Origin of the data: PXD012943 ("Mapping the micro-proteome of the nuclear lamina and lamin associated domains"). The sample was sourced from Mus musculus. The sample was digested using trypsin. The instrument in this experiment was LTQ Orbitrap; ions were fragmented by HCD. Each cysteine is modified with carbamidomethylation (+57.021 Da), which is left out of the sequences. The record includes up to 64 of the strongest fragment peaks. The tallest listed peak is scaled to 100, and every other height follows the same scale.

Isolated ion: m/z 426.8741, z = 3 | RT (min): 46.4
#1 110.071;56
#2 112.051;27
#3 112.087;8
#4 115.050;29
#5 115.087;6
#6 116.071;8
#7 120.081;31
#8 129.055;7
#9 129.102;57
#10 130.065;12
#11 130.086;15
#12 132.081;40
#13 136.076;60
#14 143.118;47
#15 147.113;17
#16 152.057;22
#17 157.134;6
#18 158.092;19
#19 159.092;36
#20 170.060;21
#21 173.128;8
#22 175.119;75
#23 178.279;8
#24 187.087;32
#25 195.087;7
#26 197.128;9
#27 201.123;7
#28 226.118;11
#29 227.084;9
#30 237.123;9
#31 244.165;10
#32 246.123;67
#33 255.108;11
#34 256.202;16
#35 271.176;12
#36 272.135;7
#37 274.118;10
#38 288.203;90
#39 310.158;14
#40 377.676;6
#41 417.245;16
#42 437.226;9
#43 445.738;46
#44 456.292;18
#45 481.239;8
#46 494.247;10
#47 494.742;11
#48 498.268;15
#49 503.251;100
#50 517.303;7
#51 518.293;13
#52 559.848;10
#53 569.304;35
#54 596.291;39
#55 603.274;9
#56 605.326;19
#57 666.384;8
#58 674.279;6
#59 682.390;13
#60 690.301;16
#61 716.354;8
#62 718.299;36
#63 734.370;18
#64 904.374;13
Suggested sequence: SWDRESTEIR
Certainty: very high, 99%
Alternatives: none
Chemical formula: C53H83N17O20
Precursor mass error: +0.3 ppm
From protein: Lymphocyte-specific helicase (Hells, Q60848)
Neutral mass: 1277.600 Da
Ions assigned: immonium R-NH3 112.09, y1-NH3+ 158.09, immonium W 159.09, y1+ 175.12, a2+ 246.12, y2-NH3+ 271.18, internal DR 272.14, b2+ 274.12, y2+ 288.20, y3+ 417.25, y7-NH3++ 437.23, y7++ 445.74, y8-H2O++ 494.25, y8-NH3++ 494.74, y8++ 503.25, y4+ 518.29, y9++ 596.29, y5+ 605.33, y6-H2O+ 716.35, y6+ 734.37